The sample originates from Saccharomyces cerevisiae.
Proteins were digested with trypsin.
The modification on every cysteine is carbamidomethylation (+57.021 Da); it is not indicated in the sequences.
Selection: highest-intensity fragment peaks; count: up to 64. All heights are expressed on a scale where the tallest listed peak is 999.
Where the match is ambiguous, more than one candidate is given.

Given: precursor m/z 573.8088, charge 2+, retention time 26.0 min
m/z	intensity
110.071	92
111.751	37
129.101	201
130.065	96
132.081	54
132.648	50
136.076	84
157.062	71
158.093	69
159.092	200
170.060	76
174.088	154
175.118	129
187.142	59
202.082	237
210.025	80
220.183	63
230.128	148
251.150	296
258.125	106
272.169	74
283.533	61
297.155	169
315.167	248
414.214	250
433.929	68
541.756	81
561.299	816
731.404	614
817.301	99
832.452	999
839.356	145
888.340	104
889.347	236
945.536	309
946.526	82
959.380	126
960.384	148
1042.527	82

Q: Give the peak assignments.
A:
- 158.093: y1-NH3
- 174.088: a2
- 175.118: y1
- 202.082: b2
- 297.155: b3-H2O
- 315.167: b3
- 561.299: y5
- 731.404: y7
- 832.452: y8
- 945.536: y9

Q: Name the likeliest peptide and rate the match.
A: NSLTGLPSTTR (firm)

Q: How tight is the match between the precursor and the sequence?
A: Referenced to the computed m/z of 573.8093, the error is -0.9 ppm.